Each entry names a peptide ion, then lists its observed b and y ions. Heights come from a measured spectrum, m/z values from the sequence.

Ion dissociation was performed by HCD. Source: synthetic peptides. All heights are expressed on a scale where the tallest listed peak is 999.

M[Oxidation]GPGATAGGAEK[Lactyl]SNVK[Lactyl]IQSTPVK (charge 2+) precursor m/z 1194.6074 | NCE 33
147.113;184 [y1]
205.064;139 [b2]
302.117;133 [b3]
343.234;999 [y3]
359.138;259 [b4]
430.175;397 [b5]
444.282;192 [y4]
531.223;261 [b6]
531.314;471 [y5]
659.372;684 [y6]
772.456;442 [y7]
972.572;658 [y8]
1071.641;188 [y9]
1092.579;460 [y21++]
1185.684;317 [y10]
1272.716;916 [y11]
1472.832;462 [y12]
1601.875;224 [y13]
1729.933;264 [y15]
1786.954;581 [y16]
1857.992;382 [y17]

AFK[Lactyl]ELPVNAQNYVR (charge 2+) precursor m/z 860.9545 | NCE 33
175.119;798 [y1]
419.229;473 [b3]
429.242;75 [b7++]
548.271;174 [b4]
551.294;402 [y4]
679.352;60 [y5]
750.389;67 [y6]
864.432;115 [y7]
963.501;114 [y8]
1060.553;999 [y9]
1173.637;225 [y10]
1302.680;211 [y11]

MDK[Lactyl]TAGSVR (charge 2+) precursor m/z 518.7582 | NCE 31
175.119;173 [y1]
247.075;165 [b2]
310.141;2 [b5++]
361.219;40 [y3]
382.168;6 [b7++]
395.725;199 [y7++]
418.241;345 [y4]
447.191;313 [b3]
453.238;42 [y8++]
489.278;632 [y5]
548.238;25 [b4]
590.326;999 [y6]
619.276;12 [b5]
676.297;4 [b6]
763.329;1 [b7]
790.442;408 [y7]
862.398;1 [b8]
905.469;373 [y8]

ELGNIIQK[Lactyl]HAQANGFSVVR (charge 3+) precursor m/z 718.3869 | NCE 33
175.119;451 [y1]
243.134;240 [b2]
274.187;64 [y2]
300.155;65 [b3]
373.256;25 [y3]
414.198;130 [b4]
460.288;115 [y4]
527.282;72 [b5]
607.356;41 [y5]
664.378;999 [y6]
778.421;97 [y7]
847.436;18 [b15++]
849.458;73 [y8]

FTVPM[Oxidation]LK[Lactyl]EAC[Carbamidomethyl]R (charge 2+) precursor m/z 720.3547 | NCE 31
175.119;671 [y1]
249.123;999 [b2]
348.192;31 [b3]
424.718;46 [y6++]
445.245;17 [b4]
546.762;35 [y8++]
553.284;16 [b9++]
592.280;34 [b5]
905.480;3 [b7]
995.465;63 [y7]
1034.523;4 [b8]
1092.518;27 [y8]
1105.560;76 [b9]

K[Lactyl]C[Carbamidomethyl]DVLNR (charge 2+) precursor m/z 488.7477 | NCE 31
175.119;245 [y1]
289.162;230 [y2]
361.154;3 [b2]
401.692;6 [b6++]
402.246;287 [y3]
501.314;283 [y4]
616.341;999 [y5]
688.333;1 [b5]

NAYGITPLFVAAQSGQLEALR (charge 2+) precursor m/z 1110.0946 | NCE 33
175.119;99 [y1]
186.087;126 [b2]
288.203;29 [y2]
349.151;194 [b3]
359.240;75 [y3]
406.172;229 [b4]
488.283;28 [y4]
519.256;54 [b5]
601.367;30 [y5]
620.304;78 [b6]
729.425;13 [y6]
786.447;78 [y7]
800.446;9 [y15++]
873.479;146 [y8]
977.509;10 [b9]
1001.537;130 [y9]
1017.555;8 [y19++]
1072.575;227 [y10]
1076.578;14 [b10]
1143.612;476 [y11]
1242.680;298 [y12]
1389.749;221 [y13]
1502.833;63 [y14]
1599.885;999 [y15]
1700.933;324 [y16]
1814.017;30 [y17]
1871.039;78 [y18]

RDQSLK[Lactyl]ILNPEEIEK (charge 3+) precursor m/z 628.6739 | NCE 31
147.113;476 [y1]
276.155;105 [y2]
372.692;83 [y6++]
389.239;161 [y3]
400.194;18 [b3]
400.717;259 [b6++]
486.256;7 [y8++]
487.226;110 [b4]
518.282;117 [y4]
600.310;358 [b5]
647.325;70 [y5]
699.398;41 [y11++]
742.914;19 [y12++]
744.377;999 [y6]
800.426;332 [b6]
858.420;386 [y7]
864.457;290 [y14++]
869.455;14 [b14++]
913.510;438 [b7]
971.504;154 [y8]
1026.594;122 [b8]
1084.589;47 [y9]
1140.637;50 [b9]